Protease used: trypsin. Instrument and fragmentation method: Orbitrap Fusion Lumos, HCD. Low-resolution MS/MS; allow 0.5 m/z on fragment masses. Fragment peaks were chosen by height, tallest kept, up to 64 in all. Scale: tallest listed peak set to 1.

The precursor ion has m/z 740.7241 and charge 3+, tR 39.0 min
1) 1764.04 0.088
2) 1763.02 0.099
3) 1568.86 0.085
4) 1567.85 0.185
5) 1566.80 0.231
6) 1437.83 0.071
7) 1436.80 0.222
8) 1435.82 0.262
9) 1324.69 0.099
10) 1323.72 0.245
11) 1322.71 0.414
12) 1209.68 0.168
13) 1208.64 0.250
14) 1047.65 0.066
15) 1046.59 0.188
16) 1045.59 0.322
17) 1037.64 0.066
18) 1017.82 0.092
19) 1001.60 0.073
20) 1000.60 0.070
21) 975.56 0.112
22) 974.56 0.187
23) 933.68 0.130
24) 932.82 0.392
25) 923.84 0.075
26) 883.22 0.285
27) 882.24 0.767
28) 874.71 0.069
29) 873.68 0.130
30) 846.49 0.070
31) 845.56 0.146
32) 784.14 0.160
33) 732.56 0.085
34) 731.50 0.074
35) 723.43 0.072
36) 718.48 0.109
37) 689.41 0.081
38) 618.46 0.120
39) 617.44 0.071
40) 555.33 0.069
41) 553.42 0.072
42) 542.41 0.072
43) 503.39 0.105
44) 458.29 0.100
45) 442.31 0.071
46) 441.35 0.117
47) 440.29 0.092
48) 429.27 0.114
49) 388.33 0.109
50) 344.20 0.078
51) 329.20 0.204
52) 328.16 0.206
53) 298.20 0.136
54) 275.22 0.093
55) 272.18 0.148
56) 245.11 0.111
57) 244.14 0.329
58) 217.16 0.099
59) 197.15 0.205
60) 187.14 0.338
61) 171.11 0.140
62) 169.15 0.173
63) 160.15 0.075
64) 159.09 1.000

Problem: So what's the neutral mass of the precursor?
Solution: 2219.150 Da, calculated as (m/z − 1.00728) × 3.

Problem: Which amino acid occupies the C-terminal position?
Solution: K (lysine).

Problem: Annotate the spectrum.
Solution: 275.22: y2+, 388.33: y3+, 503.39: y4+, 618.46: y5+, 731.50: y6+, 845.56: y7+, 974.56: y8+, 1045.59: y9+, 1208.64: y10+, 1322.71: y11+, 1435.82: y12+, 718.48: y12++, 1566.80: y13+, 784.14: y13++, 1763.02: y15+, 882.24: y15++, 932.82: y16++, 1017.82: y18++, 187.14: b2+, 244.14: b3+, 458.29: b5+, 555.33: b6+, 1037.64: b19++, 169.15: b2-H2O+, 440.29: b5-H2O+, 159.09: a2+, 846.49: y7+ M+1, 975.56: y8+ M+1, 1046.59: y9+ M+1, 1209.68: y10+ M+1, 1323.72: y11+ M+1, 1436.80: y12+ M+1, 1567.85: y13+ M+1, 1764.04: y15+ M+1

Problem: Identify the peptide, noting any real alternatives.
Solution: SVGITPVMLNYAENLDDLKK
P(correct): 0.99
Other contenders: -